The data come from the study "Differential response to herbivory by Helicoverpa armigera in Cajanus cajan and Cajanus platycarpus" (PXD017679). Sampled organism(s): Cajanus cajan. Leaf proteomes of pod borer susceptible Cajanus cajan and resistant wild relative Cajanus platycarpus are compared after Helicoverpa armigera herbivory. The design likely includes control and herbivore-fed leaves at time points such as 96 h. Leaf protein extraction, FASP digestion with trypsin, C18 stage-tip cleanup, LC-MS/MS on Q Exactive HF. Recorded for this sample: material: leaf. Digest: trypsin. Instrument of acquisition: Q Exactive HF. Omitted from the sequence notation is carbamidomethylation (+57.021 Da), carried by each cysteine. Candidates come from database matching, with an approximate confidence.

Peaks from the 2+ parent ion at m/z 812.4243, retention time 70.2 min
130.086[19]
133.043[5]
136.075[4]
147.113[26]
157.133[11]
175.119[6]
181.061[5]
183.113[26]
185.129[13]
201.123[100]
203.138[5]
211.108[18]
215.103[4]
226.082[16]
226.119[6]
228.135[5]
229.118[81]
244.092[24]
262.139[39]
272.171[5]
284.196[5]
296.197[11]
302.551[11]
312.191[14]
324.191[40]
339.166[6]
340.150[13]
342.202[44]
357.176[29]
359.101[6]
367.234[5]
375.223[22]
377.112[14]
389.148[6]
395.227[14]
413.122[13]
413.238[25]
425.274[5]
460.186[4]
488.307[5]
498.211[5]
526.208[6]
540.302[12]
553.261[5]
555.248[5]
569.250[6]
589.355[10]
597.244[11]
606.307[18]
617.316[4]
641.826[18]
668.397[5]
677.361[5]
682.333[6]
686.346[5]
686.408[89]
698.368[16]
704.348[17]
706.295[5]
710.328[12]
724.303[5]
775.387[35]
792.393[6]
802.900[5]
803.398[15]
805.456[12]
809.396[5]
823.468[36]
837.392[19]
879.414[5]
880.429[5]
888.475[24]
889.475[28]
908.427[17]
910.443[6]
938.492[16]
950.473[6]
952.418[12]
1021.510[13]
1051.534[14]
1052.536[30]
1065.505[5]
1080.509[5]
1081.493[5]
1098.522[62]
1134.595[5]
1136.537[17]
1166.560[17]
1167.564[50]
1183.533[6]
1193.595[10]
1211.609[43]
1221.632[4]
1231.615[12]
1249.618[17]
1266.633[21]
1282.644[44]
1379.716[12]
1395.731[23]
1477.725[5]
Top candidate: EVLALCDHPTILDK, confident
PTMs: only the fixed ones | Chemical formula: C71H118N18O23S | Mass error: +0.2 ppm | Matched intensity: 61% | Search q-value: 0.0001 | Protein match: Alanine aminotransferase 1 (KK1_034906, A0A151RM93) | Species: Cajanus cajan | Order not shown by the fragments: E1-V2
Matched peaks:
- y1-NH3, 130.086
- imm C(cam), 133.043
- y1, 147.113
- internal LA-CO, 157.133
- internal LA, 185.129
- a2, 201.123
- b2-H2O, 211.108
- b2, 229.118
- y2, 262.139
- internal VLA, 284.196
- internal PTI, 312.191
- b3-H2O, 324.191
- b3, 342.202
- y3, 375.223
- internal LCD, 389.148
- b4-H2O, 395.227
- internal CDH, 413.122
- b4, 413.238
- internal PTIL, 425.274
- internal ALCD, 460.186
- y4, 488.307
- internal LCDH, 526.208
- internal PTILD, 540.302
- y5, 589.355
- y10 2+, 606.307
- y11 2+, 641.826
- y6-H2O, 668.397
- y6, 686.408
- y12 2+, 698.368
- y7-H2O, 805.456
- y7, 823.468
- y8, 938.492
- y9-H2O, 1080.509
- y9-NH3, 1081.493
- y9, 1098.522
- b10, 1136.537
- y10-H2O, 1193.595
- y10, 1211.609
- a11, 1221.632
- b11-H2O, 1231.615
- b11, 1249.618
- y11, 1282.644
- y12, 1395.731
- b13, 1477.725